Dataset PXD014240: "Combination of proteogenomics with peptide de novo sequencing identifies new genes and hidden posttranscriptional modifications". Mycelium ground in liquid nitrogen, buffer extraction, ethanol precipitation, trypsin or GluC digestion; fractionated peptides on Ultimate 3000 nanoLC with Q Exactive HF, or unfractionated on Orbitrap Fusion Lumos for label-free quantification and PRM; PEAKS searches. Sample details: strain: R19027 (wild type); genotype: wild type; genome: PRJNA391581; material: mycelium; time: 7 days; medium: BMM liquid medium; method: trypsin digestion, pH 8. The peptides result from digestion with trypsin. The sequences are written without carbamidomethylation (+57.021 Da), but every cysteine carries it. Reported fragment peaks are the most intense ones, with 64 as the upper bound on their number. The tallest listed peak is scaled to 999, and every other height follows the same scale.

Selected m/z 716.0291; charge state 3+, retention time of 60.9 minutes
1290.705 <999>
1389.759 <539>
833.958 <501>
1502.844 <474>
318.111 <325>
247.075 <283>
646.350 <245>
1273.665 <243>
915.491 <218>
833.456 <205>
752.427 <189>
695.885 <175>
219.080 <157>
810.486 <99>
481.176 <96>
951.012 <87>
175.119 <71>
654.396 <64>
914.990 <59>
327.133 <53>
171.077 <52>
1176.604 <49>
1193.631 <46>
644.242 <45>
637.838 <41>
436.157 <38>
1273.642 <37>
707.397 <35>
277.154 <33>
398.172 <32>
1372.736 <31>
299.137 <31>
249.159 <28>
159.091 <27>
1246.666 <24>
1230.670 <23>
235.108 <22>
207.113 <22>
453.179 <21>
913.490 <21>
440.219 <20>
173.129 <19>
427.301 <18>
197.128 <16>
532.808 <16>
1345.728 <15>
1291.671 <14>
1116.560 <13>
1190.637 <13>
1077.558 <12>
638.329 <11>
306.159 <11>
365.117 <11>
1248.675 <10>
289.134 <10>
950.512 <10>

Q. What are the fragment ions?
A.
* 175.12 = y1+
* 654.40 = y6+
* 810.49 = y7+
* 1193.63 = y11+
* 1290.71 = y12+
* 1389.76 = y13+
* 1502.84 = y14+
* 833.46 = y15++
* 914.99 = y16++
* 950.51 = y17++
* 247.08 = b2+
* 318.11 = b3+
* 481.18 = b4+
* 644.24 = b5+
* 1176.60 = y11-NH3+
* 1273.67 = y12-NH3+
* 1372.74 = y13-NH3+
* 219.08 = a2+
* 453.18 = a4+
* 197.13 = internal VP
* 207.11 = internal AY-CO
* 235.11 = internal AY
* 249.16 = internal YI-CO
* 277.15 = internal YI
* 299.14 = internal YY-CO
* 327.13 = internal YY
* 398.17 = internal AYY
* 440.22 = internal YYI

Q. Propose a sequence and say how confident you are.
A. DMAYYIVPPNGDRPLTPAR
Assignment confidence: 99%